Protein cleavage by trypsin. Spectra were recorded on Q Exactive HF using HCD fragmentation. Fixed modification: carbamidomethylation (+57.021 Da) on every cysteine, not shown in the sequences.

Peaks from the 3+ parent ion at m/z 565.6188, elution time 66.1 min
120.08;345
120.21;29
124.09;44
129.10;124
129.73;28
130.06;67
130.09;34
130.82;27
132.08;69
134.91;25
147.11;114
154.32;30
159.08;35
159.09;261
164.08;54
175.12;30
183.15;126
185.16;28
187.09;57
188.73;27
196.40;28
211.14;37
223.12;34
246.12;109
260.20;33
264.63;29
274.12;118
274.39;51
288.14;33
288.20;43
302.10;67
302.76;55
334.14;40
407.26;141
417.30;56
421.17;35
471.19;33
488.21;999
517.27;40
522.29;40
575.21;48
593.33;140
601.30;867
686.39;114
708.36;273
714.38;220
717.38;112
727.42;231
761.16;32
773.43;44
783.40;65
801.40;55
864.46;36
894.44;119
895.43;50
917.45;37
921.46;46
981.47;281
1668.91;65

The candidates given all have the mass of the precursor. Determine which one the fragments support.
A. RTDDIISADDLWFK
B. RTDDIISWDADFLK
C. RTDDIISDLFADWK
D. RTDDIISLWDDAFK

B, i.e. RTDDIISWDADFLK. Counting the matched b and y ions gives 8 for A, 12 for B, 7 for C and 7 for D.

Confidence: 0.99
Assigned peaks:
488.21 b4
601.30 b5
120.08 Imm-F
981.47 y8
708.36 y6
159.09 Imm-W
714.38 b6
407.26 y3
593.33 y5
129.10 y1-H2O
894.44 y7
686.39 a6
147.11 y1
302.10 internal DAD
783.40 b7-H2O
801.40 b7
334.14 internal ADF
522.29 y4
130.09 y1-NH3
260.20 y2
471.19 b4-NH3